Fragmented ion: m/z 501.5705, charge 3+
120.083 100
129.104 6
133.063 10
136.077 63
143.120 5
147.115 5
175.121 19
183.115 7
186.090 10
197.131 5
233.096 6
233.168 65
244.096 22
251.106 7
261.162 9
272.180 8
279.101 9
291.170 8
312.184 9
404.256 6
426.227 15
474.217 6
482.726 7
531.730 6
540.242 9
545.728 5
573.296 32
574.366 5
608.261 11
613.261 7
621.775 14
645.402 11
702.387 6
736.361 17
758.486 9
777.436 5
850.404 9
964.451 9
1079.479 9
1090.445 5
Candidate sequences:
* FIYDNNYFNHR | 99%
Elemental formula: C70H91N19O19
Calculated mass: 1501.6739 Da
Precursor mass error: +10.5 ppm
Intensity explained: 73%
Bonds covered: 9 of 10
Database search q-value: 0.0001
Stretches of unproven order: F1-I2
Peak labels:
| m/z | ion |
|---|---|
| 120.083 | imm. F |
| 136.077 | imm. Y |
| 175.121 | y1 |
| 233.168 | a2 |
| 251.106 | int(YD-CO) |
| 261.162 | b2 |
| 279.101 | int(YD) |
| 312.184 | y2 |
| 426.227 | y3 |
| 474.217 | y7-NH3 2+ |
| 482.726 | y7 2+ |
| 531.730 | y8-NH3 2+ |
| 540.242 | y8 2+ |
| 573.296 | y4 |
| 613.261 | y9-NH3 2+ |
| 621.775 | y9 2+ |
| 736.361 | y5 |
| 850.404 | y6 |
| 964.451 | y7 |
| 1079.479 | y8 |

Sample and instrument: Sample details: material: bacterial cells; medium: meat simulation medium; time: exponential growth phase. For digestion, trypsin was used. The instrument was Q Exactive HF-X, and the fragmentation method was HCD.